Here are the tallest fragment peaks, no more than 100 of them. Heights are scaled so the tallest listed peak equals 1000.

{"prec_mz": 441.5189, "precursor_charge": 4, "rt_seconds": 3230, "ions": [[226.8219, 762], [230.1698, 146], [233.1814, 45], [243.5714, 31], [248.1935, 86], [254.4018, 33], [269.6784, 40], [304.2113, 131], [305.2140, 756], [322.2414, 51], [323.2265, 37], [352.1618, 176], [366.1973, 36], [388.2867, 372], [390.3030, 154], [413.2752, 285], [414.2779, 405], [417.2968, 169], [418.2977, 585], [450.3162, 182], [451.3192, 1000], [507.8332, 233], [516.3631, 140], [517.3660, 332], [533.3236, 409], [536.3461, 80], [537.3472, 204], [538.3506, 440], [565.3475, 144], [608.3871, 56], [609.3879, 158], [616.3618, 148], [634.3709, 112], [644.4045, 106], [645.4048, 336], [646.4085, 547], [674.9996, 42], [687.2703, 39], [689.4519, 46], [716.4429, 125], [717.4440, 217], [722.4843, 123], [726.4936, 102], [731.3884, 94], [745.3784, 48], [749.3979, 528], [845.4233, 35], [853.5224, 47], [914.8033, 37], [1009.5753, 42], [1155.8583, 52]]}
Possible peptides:
  [+304.2071]-LDTDMK[+304.2071]K[+304.2071]	0.99
Molecular formula: C59[13C]21H138N12[15N]6O22S
Calculated mass: 1762.0480 Da
Explained intensity: 40%
Protein: Peptidyl-prolyl cis-trans isomerase (fkpA, Q6MK44)
Measured neutral mass: 1762.046 Da
Order not fixed by the main ion series: M5-K6
Peaks accounted for:
451.3192: y1
305.2140: tag ion
418.2977: b1
749.3979: b4
533.3236: b2
507.8332: y3^2+
390.3030: a1
616.3618: b3-H2O
565.3475: y4^2+
634.3709: b3
731.3884: b4-H2O

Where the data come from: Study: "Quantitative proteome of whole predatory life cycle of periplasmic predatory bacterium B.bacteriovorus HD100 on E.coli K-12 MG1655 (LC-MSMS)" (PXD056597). The biological source of the sample is Bdellovibrio bacteriovorus HD100. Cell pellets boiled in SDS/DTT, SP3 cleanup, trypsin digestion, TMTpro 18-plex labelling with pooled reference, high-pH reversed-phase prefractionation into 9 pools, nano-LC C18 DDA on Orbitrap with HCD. The sample: strain: HD100 and K-12 MG1655; material: cell pellet; genotype: wild type; medium: Ca/HEPES buffer. Protein cleavage by trypsin. The experiment used Orbitrap Fusion Lumos as its mass spectrometer.